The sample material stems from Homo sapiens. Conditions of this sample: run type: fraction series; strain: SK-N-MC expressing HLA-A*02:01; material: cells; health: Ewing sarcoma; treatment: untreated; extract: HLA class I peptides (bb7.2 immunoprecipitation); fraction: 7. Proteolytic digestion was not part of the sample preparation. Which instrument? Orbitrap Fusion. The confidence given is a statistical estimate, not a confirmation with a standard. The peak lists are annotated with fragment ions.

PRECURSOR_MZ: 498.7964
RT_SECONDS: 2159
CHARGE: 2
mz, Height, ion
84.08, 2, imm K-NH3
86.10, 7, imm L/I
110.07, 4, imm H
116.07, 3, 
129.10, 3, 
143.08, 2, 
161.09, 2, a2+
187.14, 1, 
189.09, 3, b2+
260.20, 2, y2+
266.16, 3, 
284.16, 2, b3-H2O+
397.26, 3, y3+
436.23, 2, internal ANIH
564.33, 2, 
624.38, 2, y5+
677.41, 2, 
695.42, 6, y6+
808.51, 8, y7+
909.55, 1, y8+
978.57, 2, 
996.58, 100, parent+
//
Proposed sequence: STLANIHKI
Est. probability: 99%
Other contenders: none
Modified residues: none
Theoretical neutral mass: 995.5764 Da
Backbone bonds with an ion: 6 of 8
Species: Homo sapiens
Residues whose order the peaks leave open: N5-I6, K8-I9